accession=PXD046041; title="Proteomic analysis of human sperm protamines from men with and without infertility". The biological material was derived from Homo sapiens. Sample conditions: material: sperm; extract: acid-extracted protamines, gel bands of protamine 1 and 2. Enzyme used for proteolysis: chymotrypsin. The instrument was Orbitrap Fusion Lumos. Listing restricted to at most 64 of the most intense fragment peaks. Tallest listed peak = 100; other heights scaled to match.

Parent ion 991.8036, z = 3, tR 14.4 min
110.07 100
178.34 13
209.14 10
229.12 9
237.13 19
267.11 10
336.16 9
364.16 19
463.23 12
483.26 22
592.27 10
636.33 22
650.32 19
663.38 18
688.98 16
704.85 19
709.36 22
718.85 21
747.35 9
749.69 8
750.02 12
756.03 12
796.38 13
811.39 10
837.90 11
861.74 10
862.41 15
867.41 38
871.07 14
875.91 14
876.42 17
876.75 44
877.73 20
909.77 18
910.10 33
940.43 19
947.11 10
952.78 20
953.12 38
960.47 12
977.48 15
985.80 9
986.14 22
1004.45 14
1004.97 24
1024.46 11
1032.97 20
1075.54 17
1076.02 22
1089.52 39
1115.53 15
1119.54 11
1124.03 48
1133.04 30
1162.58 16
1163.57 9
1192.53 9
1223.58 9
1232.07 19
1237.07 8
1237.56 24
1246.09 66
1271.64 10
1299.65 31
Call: RQQLHGQEQGHHGQEEQGLSPEHVEV (prob. 99%)
Modified residues: none | Error: +0.5 ppm | Bonds covered: 14 of 25 | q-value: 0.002 | Protein: Protamine-2 (PRM2, P04554) | Residues: 18-43 | Neutral mass: 2972.389 Da | Order not fixed by the main ion series: R1-H5, G6-E8, Q9-G10, P21-E22, H23-V26
What each peak is:
mz,ion
110.07,immonium H
209.14,internal HV-CO
229.12,y2-H2O
237.13,internal HV
267.11,internal EH
364.16,internal PEH
463.23,internal PEHV
483.26,y4
650.32,b11^2
663.38,b5
709.36,y6
718.85,b12^2
747.35,b13^2
796.38,y7
811.39,b14^2
837.90,y15^2
867.41,b15-NH3^2
875.91,b15^2
940.43,b16^2
960.47,b8-NH3
977.48,b8
985.80,prec-H2O^3
986.14,prec-NH3^3
1004.45,b17^2
1024.46,b18-NH3^2
1032.97,b18^2
1089.52,b19^2
1124.03,b20-H2O^2
1133.04,b20^2
1162.58,b10
1223.58,y11
1237.07,b22-H2O^2
1237.56,b22-NH3^2
1246.09,b22^2
1271.64,a11
1299.65,b11